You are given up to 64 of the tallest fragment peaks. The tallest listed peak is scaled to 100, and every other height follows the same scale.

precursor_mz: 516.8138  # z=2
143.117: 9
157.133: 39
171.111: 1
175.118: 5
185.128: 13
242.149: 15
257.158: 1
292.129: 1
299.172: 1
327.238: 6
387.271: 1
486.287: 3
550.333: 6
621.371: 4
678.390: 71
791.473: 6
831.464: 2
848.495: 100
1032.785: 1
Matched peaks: 175.118 is y1 +R | 387.271 is y3 +LV | 550.333 is y4 +Y | 621.371 is y5 +A | 678.390 is y6 +G | 791.473 is y7 +I | 848.495 is y8 +G | 185.128 is b2 +AI | 242.149 is b3 +G | 257.158 is y2-NH3 | 831.464 is y8-NH3 | 157.133 is a2 | 143.117 is int IG-CO | 171.111 is int IG | 292.129 is int GAY | 299.172 is int GIGA
Top hit: AIGIGAYLVR (very strong, 99%)
Modified residues: none | Formula: C48H81N13O12 | Calculated monoisotopic mass: 1031.6128 Da | Mass error: +0.3 ppm | Matched intensity: 96% | Bonds covered: 7 of 9

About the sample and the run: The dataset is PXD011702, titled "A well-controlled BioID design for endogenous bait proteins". The material is from Homo sapiens. The study develops a BioID proximity-labelling design for endogenous p53 in which a T2A-BirA* module is knocked into the TP53 locus and a base editor converts T2A cleavage into a p53-BirA* fusion, giving isogenic control and bait populations. Endogenous-design samples are compared with forced overexpression of p53-BirA* and parental controls by label-free quantification after doxorubicin treatment, in biological triplicate. Recorded for this sample: strain: HCT116; material: cells; treatment: doxorubicin and biotin; dose: doxorubicin 1 µM; biotin 50 µM; time: 24 h; medium: McCoy's 5A with dialyzed FBS; extract: streptavidin enrichment of biotinylated proteins. Proteolysis: trypsin. Acquisition was done on Q Exactive. Fragment peaks have been charge-reduced to 1+ wherever their charge could be determined.